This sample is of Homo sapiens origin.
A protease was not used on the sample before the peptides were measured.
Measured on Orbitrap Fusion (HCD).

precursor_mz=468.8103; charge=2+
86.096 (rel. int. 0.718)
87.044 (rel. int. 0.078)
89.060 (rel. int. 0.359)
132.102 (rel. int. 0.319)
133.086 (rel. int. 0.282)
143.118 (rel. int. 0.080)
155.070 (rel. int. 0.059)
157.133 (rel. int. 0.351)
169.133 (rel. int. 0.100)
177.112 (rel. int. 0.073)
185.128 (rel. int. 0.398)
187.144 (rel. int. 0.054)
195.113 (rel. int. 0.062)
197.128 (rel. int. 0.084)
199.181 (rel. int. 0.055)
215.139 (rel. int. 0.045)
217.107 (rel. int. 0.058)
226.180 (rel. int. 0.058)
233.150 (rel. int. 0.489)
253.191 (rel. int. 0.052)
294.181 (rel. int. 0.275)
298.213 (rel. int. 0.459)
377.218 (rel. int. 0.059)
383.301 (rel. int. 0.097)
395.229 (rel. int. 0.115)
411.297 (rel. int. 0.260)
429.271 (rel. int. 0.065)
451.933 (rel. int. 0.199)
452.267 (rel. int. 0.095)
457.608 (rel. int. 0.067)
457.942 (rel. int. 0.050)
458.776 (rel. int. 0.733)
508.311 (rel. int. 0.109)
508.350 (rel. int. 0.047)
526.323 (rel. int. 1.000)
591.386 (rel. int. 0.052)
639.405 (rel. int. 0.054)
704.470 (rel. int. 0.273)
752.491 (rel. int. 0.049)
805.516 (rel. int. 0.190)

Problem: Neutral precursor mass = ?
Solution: It is 935.606 Da, since (m/z − 1.00728) × 2 gives that value.

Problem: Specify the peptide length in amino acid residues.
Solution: 9 amino acid residues.

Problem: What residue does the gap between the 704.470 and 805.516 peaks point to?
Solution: Observed 101.046, residue mass 101.048, matched to threonine (T).

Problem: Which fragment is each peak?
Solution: 132.102: y1; 233.150: y2; 429.271: y4; 526.323: y5; 639.405: y6; 752.491: y7; 185.128: b2; 298.213: b3; 411.297: b4; 508.350: b5; 704.470: b7; 805.516: b8; 215.139: y2-18; 508.311: y5-18; 157.133: a2; 383.301: a4; 169.133: int. PV-28; 195.113: int. PP; 197.128: int. PV; 294.181: int. PPV; 395.229: int. PPVT; 86.096: imm. L/I

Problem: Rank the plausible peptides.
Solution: ALLLPPVTL
Match confidence: firm
Not ruled out: none

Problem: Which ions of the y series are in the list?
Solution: y1, y2, y4, y5, y6 and y7.

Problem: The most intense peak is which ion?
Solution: m/z 526.323 corresponds to y5, i.e. the last 5 residues (PPVTL), charge 1+.

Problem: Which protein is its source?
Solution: Nicotinate-nucleotide pyrophosphorylase [carboxylating] (QPRT, Q15274), residues 7 to 15.